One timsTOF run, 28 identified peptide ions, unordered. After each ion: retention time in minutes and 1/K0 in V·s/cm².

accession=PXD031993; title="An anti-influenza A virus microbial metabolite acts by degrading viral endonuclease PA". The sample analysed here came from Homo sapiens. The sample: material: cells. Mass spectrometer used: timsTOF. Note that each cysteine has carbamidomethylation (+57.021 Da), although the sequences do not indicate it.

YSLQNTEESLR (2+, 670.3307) RT 32.8 min; 1/K0 = 0.979
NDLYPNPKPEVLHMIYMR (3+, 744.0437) RT 61.7 min; 1/K0 = 1.001
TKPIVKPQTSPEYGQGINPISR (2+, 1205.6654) RT 31.8 min; 1/K0 = 1.331
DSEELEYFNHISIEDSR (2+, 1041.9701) RT 59.0 min; 1/K0 = 1.199
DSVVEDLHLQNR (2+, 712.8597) RT 39.8 min; 1/K0 = 1.007
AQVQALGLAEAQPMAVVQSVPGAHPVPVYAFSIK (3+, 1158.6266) RT 81.8 min; 1/K0 = 1.162
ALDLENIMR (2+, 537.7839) RT 60.1 min; 1/K0 = 0.863
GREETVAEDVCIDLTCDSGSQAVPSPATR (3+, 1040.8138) RT 54.6 min; 1/K0 = 1.038
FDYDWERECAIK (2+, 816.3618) RT 44.5 min; 1/K0 = 1.073
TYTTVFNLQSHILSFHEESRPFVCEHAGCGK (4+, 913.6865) RT 60.3 min; 1/K0 = 1.102
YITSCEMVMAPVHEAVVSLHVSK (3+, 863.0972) RT 67.7 min; 1/K0 = 1.022
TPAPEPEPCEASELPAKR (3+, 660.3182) RT 25.8 min; 1/K0 = 0.961
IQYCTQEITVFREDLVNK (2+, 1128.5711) RT 60.8 min; 1/K0 = 1.271
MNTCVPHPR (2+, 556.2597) RT 12.0 min; 1/K0 = 0.893
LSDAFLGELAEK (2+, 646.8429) RT 61.7 min; 1/K0 = 0.950
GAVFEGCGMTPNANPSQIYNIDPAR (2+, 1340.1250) RT 64.4 min; 1/K0 = 1.339
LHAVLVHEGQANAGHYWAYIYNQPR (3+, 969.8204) RT 48.6 min; 1/K0 = 1.088
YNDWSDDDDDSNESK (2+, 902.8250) RT 16.5 min; 1/K0 = 1.067
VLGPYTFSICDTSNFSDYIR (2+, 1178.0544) RT 81.2 min; 1/K0 = 1.287
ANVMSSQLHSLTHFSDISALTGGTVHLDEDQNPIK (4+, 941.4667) RT 70.9 min; 1/K0 = 1.153
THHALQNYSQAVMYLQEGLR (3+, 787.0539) RT 57.3 min; 1/K0 = 0.940
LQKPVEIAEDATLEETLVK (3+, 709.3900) RT 60.1 min; 1/K0 = 0.907
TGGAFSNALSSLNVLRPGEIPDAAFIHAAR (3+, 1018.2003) RT 80.4 min; 1/K0 = 1.184
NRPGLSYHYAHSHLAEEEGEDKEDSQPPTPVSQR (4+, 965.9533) RT 22.4 min; 1/K0 = 1.043
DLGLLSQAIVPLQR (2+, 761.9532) RT 81.5 min; 1/K0 = 1.049
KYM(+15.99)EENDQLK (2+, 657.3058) RT 7.9 min; 1/K0 = 0.958
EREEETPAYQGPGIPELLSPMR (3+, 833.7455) RT 68.0 min; 1/K0 = 0.936
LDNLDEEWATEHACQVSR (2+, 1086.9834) RT 41.4 min; 1/K0 = 1.208